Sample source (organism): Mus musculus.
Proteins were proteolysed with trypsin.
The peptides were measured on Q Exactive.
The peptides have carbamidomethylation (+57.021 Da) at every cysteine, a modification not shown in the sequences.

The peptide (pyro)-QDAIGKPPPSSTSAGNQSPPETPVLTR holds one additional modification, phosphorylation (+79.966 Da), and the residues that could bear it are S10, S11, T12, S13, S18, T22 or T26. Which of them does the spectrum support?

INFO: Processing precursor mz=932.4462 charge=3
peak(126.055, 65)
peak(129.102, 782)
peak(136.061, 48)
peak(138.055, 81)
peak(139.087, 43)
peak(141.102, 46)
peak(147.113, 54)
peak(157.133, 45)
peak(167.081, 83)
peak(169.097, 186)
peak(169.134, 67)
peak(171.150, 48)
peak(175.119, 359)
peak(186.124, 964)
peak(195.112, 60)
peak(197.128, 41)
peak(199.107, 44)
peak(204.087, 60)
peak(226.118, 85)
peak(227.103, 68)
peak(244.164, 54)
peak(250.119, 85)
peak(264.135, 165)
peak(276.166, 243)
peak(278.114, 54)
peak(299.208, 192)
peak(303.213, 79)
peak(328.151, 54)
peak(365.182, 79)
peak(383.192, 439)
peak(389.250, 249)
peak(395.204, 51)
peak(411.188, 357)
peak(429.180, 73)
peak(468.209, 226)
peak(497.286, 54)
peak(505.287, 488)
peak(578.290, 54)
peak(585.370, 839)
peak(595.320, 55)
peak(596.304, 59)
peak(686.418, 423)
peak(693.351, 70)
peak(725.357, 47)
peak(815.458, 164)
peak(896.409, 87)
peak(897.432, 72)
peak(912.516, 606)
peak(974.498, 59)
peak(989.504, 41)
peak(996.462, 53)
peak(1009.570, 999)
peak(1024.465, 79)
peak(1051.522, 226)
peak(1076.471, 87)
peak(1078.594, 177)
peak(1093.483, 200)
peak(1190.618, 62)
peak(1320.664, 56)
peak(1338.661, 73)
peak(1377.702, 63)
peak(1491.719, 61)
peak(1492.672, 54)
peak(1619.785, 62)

Putting the modification on S18 matches y9^2+ at 505.287, y8 at 912.516 and y9 at 1009.570; putting it on T22 does not. A fit to b16 at 1491.719 and b17 at 1619.785 is obtained with S18 and not with S13. Checked against b16 at 1491.719 and b17 at 1619.785: S18 fits, no fit for T12. The modification is placed on S18, which gives (pyro)-QDAIGKPPPSSTSAGNQS(ph)PPETPVLTR.

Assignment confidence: 98%
Interpreted peaks: 1009.57 is y9 | 186.12 is y3-H2O^2+ | 585.37 is y5 | 912.52 is y8 | 505.29 is y9^2+ | 383.19 is a4 | 686.42 is y6 | 175.12 is y1 | 411.19 is b4 | 389.25 is y3 | 276.17 is y2 | 468.21 is b5 | 1051.52 is y21-H3PO4^2+ | 299.21 is internal IGK | 1078.59 is y10-H3PO4 | 815.46 is y7 | 693.35 is b7 | 227.10 is internal PE | 169.13 is internal PV-CO | 1377.70 is y13-H3PO4 | 1619.79 is b17 | 1491.72 is b16 | 195.11 is internal PP | 596.30 is b6 | 974.50 is b10 | 328.15 is internal PET | 578.29 is b6-H2O | 199.11 is internal TP | 197.13 is internal PV